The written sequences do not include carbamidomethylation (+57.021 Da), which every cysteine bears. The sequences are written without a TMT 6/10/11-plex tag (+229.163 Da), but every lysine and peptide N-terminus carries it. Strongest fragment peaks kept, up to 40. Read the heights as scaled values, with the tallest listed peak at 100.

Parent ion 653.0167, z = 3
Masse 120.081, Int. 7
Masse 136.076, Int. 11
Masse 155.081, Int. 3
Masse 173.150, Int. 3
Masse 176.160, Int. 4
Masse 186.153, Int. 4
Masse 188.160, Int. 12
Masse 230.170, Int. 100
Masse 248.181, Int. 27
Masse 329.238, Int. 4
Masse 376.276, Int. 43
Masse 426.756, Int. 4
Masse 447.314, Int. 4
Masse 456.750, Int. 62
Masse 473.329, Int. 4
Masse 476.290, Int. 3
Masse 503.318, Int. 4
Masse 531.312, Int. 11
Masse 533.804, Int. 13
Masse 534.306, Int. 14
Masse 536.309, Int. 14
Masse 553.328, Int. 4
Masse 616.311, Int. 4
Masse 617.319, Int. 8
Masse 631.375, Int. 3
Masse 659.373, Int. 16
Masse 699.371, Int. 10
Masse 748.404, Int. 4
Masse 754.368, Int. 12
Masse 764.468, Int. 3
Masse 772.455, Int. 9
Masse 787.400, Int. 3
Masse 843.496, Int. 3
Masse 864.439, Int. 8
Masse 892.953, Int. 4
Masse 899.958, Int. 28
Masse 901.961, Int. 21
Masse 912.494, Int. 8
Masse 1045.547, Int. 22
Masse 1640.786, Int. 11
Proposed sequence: PGFQLASDGRYCK
P(correct): 99%
Molecular formula: C81[13C]8H139N21[15N]2O24S
Share of listed intensity explained: 61%
Cleavages seen: 9 of 12
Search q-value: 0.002
Protein: Fibrillin-1 (FBN1, P35555)
Ion assignments:
230.17 → intact tag
456.75 → y5++
376.28 → y1
1045.55 → b8
659.37 → b4
536.31 → y2
531.31 → b3
136.08 → immonium Y
699.37 → y3
772.46 → b5
912.49 → y5
120.08 → immonium F
503.32 → a3
787.40 → y11++
843.50 → b6
631.38 → a4

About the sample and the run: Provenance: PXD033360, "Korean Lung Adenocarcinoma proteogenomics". In terms of species, the sample is from Homo sapiens. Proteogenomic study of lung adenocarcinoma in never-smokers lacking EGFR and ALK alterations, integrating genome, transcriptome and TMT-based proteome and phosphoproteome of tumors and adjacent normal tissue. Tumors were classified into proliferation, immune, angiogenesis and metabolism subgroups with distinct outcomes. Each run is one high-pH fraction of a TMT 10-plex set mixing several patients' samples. Sample details: material: lung tissue; clinical group: never-smoker lung adenocarcinoma without EGFR or ALK alteration; extract: tryptic peptides, high-pH reversed-phase fraction, global proteome; fraction: 16. Enzyme used for proteolysis: trypsin. Setup: Q Exactive, HCD.